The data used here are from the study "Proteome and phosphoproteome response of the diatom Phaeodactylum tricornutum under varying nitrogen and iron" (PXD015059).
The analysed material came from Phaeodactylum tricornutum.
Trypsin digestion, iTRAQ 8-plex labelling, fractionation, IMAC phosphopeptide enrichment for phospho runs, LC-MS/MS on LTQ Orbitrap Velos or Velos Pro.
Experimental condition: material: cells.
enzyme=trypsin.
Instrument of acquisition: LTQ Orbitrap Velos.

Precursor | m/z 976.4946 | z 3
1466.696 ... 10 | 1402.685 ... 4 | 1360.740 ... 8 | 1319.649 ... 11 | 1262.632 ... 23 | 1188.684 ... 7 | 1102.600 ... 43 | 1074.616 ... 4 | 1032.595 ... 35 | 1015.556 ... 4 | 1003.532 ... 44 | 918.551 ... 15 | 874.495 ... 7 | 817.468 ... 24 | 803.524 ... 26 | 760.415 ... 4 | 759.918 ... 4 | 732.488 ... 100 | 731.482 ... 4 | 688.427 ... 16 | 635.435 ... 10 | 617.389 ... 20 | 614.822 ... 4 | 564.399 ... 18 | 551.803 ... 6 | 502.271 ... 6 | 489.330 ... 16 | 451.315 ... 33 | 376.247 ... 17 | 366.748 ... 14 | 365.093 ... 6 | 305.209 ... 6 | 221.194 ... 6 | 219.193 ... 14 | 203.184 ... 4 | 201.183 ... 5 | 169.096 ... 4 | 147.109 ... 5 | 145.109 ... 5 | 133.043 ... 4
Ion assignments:
- imm(C(cam)), 133.043
- internal-AP, 169.096
- intact tag, 305.209
- internal-C[Carbamidomethyl]GM[Oxidation], 365.093
- y4++, 366.748
- b1, 376.247
- y1, 451.315
- b2, 489.330
- y2, 564.399
- b3, 617.389
- y3, 635.435
- b4, 688.427
- y4, 732.488
- y5, 803.524
- b5, 817.468
- b6, 874.495
- y6, 918.551
- b7, 1003.532
- y7, 1032.595
- b8, 1102.600
- y9, 1188.684
- b9, 1262.632
- b10, 1319.649
- y11, 1360.740
- b11-CH4SO, 1402.685
- b11, 1466.696
Putative peptide: [iTRAQ8plex]-ALQAEGEVC[Carbamidomethyl]GM[Oxidation]TGDGVNDAPALK[iTRAQ8plex]
Confidence: 0.99
Mass error: -0.2 ppm
Matched intensity: 88%
Bonds covered: 20 of 22
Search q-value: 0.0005
Protein's organism: Phaeodactylum tricornutum
Measured neutral mass: 2926.462 Da
Stretches of unproven order: G13-D14, G15-V16